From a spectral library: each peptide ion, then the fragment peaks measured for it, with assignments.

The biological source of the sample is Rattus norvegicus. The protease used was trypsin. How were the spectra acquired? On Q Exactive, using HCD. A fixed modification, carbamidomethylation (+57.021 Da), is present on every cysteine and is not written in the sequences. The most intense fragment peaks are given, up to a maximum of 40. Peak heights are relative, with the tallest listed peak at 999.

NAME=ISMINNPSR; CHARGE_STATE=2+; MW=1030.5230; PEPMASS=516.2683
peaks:
	(143.082, 133)
	(143.118, 800)
	(145.097, 159)
	(147.113, 109)
	(157.133, 241)
	(171.113, 328)
	(173.093, 262)
	(175.119, 245) "y1"
	(185.128, 253)
	(201.124, 115) "b2"
	(217.140, 89)
	(221.128, 422)
	(237.124, 168) "y4++"
	(239.177, 89)
	(245.077, 271)
	(249.123, 92)
	(258.108, 118)
	(284.198, 202)
	(300.789, 145)
	(314.098, 145)
	(332.109, 121)
	(369.224, 174)
	(377.133, 95)
	(482.306, 89)
	(587.289, 999) "y5"
	(588.300, 109)
	(686.361, 158)
	(700.375, 121) "y6"
	(758.359, 106)
	(759.372, 189)
	(767.348, 114)
	(773.384, 318)
	(831.411, 208) "y7"
	(858.422, 115)
	(918.439, 260) "y8"
$$$$
Match probability: 99%